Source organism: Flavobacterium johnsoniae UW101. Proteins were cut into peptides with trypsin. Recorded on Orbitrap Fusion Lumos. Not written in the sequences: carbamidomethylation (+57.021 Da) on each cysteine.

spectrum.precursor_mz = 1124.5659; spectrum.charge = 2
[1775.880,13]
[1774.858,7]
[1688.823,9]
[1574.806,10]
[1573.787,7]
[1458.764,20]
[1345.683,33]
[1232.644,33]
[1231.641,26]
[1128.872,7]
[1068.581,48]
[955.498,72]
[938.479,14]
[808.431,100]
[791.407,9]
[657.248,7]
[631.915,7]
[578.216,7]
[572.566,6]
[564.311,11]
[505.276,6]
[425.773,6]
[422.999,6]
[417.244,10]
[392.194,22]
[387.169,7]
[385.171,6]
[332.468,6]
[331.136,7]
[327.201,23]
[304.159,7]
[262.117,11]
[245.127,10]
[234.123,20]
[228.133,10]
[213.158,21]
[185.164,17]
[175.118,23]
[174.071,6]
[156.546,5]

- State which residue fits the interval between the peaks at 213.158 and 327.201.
  The observed gap, 114.043, agrees with the residue mass of asparagine (N), 114.043.

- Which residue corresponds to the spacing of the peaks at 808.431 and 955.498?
  Taking the difference yields 147.067, in agreement with phenylalanine (F), residue mass 147.068.

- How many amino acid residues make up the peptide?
  18 residues in total.

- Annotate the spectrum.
  y1+ +R = 175.118, y2+ +E = 304.159, y3+ +I = 417.244, y4+ +F = 564.311, y6+ +PF = 808.431, y7+ +F = 955.498, y8+ +I = 1068.581, y9+ +Y = 1231.641, y10+ +N = 1345.683, y11+ +L = 1458.764, y12+ +D = 1573.787, y14+ +SN = 1774.858, b2+ +VL = 213.158, b3+ +N = 327.201, y6-NH3+ = 791.407, y7-NH3+ = 938.479, a2+ = 185.164, int LN = 228.133, int NF-CO = 234.123, int FP = 245.127, int NF = 262.117, int FPF = 392.194, int IFPF = 505.276, y9+ isotope = 1232.644

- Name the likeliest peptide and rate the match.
  1) VLNFSNDLNYIFPFFIER (prob. 0.99)

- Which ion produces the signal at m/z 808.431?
  The peak at m/z 808.431 is assigned to y6+, which represents the last 6 residues (PFFIER), charge 1+.

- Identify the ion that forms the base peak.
  The ion y6+ gives the peak at m/z 808.431; it corresponds to the last 6 residues (PFFIER), charge 1+.

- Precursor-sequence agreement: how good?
  By calculation the m/z is 1124.5755, which means an error of -8.5 ppm.

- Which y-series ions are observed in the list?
  y1, y2, y3, y4, y6, y7, y8, y9, y10, y11, y12 and y14.